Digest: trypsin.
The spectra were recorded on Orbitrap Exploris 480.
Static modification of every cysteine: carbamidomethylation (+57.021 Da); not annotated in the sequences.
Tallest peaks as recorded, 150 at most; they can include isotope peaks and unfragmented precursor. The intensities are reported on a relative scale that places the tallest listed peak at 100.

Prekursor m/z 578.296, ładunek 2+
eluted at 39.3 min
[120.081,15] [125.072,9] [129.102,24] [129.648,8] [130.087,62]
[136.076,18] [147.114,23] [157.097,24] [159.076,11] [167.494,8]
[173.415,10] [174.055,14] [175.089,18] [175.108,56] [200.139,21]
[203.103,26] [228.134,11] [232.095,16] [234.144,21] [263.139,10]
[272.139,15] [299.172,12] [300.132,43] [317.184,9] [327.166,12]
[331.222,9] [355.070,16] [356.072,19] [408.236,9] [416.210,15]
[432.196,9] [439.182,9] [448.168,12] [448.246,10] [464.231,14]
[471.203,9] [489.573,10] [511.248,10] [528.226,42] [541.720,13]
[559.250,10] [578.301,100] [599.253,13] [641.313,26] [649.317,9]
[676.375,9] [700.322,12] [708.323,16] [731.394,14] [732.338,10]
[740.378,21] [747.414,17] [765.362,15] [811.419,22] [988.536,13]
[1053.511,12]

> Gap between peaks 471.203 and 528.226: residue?
The observed gap, 57.023, agrees with the residue mass of glycine (G), 57.021.

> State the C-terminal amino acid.
It is histidine (H).

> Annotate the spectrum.
471.203,y4+
528.226,y5+ +G
641.313,y6+ +I
740.378,y7+ +V
811.419,y8+ +A
232.095,b3+ +SGS
416.210,b5+ +IA
747.414,y8-CH4SO+
327.166,b4-H2O+
578.301,prec++

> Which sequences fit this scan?
SGSIAVIGPM(ox)AH (prob. 0.95)

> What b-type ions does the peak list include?
b3 and b5.

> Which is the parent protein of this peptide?
beta-glucosidase (AO090701000274, Q2U8V9, Aspergillus oryzae), residues 426 to 437.

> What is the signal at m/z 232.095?
The peak at m/z 232.095 is assigned to b3+, which represents the first 3 residues (SGS), charge 1+.